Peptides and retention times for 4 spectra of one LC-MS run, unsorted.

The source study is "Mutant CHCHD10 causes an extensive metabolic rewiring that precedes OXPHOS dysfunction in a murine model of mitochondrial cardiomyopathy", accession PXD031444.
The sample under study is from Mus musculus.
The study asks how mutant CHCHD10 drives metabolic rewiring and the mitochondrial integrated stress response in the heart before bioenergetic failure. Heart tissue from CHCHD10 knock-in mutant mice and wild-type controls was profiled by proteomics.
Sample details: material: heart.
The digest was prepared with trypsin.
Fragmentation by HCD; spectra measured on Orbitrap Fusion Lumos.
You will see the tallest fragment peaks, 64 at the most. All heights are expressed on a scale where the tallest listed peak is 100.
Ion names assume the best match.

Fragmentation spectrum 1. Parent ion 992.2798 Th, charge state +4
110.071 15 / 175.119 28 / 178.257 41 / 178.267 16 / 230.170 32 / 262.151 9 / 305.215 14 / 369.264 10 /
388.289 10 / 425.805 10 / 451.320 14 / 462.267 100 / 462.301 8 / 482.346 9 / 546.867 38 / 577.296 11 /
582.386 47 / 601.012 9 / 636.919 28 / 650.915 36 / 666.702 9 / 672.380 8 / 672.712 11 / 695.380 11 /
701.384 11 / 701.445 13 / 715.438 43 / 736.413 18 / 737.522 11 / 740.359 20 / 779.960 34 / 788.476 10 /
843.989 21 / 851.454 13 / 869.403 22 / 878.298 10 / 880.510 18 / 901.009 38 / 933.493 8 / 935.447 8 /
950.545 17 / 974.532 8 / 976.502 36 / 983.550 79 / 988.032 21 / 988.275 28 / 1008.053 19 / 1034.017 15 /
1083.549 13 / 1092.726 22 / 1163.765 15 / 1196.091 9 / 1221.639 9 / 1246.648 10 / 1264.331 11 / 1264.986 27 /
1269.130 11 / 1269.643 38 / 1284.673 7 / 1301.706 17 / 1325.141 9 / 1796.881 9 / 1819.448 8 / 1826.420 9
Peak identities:
mz,ion
110.07,H immonium
175.12,y1
262.15,y2
305.22,intact tag
369.26,b1(2+)
425.81,b2(2+)
462.27,y4
482.35,b3(2+)
546.87,b4(2+)
577.30,y5
582.39,b5(2+)
601.01,b10(3+)
650.92,b6(2+)
672.38,b12(3+)
672.71,b12(3+)+i
701.38,b13(3+)
715.44,b7(2+)
736.41,y10(2+)
737.52,b1
740.36,y6
779.96,b8(2+)
843.99,b9(2+)
851.45,y12(2+)
869.40,y7
901.01,b10(2+)
950.55,b11(2+)
976.50,y14(2+)
988.03,parent-17(4+)
988.28,parent-17(4+)+i
1008.05,b12(2+)
1034.02,y15(2+)
1083.55,y16(2+)
1092.73,b4
1163.77,b5
1196.09,y18-17(2+)
1269.13,y19(2+)
1284.67,y8-17
1301.71,y8
1325.14,y20-17(2+)
Hits:
- [TMTpro]-K[TMTpro]LLEAHEEQNVDSYTEAVK[TMTpro]EYDSISR (0.99)
Elution time: 67.1 minutes

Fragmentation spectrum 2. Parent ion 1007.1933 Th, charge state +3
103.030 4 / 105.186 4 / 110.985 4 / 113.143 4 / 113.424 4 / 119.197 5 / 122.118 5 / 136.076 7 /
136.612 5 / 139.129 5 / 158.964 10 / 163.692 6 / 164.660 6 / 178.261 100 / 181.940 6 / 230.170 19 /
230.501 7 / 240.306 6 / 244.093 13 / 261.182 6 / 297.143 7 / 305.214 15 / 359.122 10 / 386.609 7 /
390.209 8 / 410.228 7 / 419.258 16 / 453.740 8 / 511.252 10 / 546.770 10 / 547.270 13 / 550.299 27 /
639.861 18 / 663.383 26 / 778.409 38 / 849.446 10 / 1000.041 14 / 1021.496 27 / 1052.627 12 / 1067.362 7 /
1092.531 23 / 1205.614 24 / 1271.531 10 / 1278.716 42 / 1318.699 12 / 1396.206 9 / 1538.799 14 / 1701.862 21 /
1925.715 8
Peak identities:
mz,ion
136.08,Y immonium
244.09,DAG internal
305.21,intact tag
359.12,DAGD internal
419.26,b1
550.30,b2
639.86,y8(2+)
663.38,b3
778.41,b4
849.45,b5
1000.04,y14(2+)
1021.50,b7
1052.63,y6
1092.53,b8
1205.61,b9
1278.72,y8
1318.70,b10
1538.80,y10
1701.86,y11
Hits:
- [TMTpro]-NMIDAGDALIYMEPEK[TMTpro]QVMSR (0.99)
Elution time: 88.2 minutes

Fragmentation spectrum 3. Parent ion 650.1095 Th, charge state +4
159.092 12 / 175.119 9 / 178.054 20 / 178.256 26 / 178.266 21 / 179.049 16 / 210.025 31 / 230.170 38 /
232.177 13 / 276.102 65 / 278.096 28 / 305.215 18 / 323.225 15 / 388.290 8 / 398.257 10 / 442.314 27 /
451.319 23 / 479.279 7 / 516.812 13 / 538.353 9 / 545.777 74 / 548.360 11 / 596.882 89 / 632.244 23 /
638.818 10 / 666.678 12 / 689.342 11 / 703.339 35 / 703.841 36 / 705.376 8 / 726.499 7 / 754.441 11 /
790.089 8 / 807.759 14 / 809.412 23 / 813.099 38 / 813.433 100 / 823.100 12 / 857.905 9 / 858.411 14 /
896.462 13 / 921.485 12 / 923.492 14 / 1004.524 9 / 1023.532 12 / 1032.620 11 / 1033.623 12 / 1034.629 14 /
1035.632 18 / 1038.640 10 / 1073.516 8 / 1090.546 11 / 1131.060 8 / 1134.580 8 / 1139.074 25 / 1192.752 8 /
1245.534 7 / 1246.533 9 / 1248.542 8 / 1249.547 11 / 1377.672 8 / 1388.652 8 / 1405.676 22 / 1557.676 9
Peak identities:
mz,ion
159.09,W immonium
305.22,intact tag
398.26,y5(3+)
442.31,y2(2+)
451.32,y1
479.28,b2
545.78,b7(2+)
548.36,y4(2+)
596.88,y5(2+)
638.82,b8(2+)
703.34,b9(2+)
703.84,b9(2+)+i
705.38,b4
754.44,y7(2+)
857.91,b12(2+)
858.41,b12(2+)+i
1073.52,b7-17
1090.55,b7
1192.75,y5
1377.67,a9
1388.65,b9-17
1405.68,b9
Hits:
- [TMTpro]-SSPERNDWEPPDK[TMTpro]K[TMTpro] (0.99)
Elution time: 34.6 minutes

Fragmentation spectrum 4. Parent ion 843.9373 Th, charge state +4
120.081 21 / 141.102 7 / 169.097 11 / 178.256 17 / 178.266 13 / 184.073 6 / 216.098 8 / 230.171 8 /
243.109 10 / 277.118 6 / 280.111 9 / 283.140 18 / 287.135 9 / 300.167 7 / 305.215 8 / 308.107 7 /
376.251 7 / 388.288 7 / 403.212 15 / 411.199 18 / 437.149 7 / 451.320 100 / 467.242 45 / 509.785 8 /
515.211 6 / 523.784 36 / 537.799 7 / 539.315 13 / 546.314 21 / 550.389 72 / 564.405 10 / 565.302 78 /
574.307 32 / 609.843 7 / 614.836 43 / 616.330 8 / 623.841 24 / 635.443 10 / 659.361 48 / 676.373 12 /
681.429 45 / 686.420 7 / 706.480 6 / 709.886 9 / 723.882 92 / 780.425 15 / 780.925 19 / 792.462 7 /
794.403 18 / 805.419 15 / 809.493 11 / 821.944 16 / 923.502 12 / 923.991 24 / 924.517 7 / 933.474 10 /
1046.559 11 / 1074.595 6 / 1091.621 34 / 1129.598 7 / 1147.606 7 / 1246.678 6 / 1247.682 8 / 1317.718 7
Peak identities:
mz,ion
120.08,F immonium
141.10,PA-28 internal
169.10,PA internal
216.10,TN internal
243.11,NQ internal
277.12,FE internal
280.11,C[Carbamidomethyl]F-28 internal
283.14,PAN internal
287.14,TNA internal
305.22,intact tag
308.11,C[Carbamidomethyl]F internal
376.25,b1
403.21,b4(2+)
411.20,PANQ internal
437.15,C[Carbamidomethyl]FE internal
451.32,y1
467.24,b5(2+)
523.78,b6(2+)
537.80,y7-17(2+)
539.32,b2
546.31,y7(2+)
550.39,y2
565.30,b7-18(2+)
574.31,b7(2+)
614.84,b8-18(2+)
623.84,b8(2+)
659.36,b9(2+)
676.37,b3
681.43,y3
723.88,b10(2+)
780.43,b11(2+)
780.93,b11(2+)+i
792.46,y4-17
805.42,b4
809.49,y4
821.94,b12-18(2+)
933.47,b5
1046.56,b6
1074.60,y7-17
1091.62,y7
1129.60,b7-18
1147.61,b7
1246.68,b8
1247.68,b8+i
1317.72,b9
Hits:
- [TMTpro]-AYHEQLTVAEITNAC[Carbamidomethyl]FEPANQMVK[TMTpro] (0.99)
Elution time: 76.9 minutes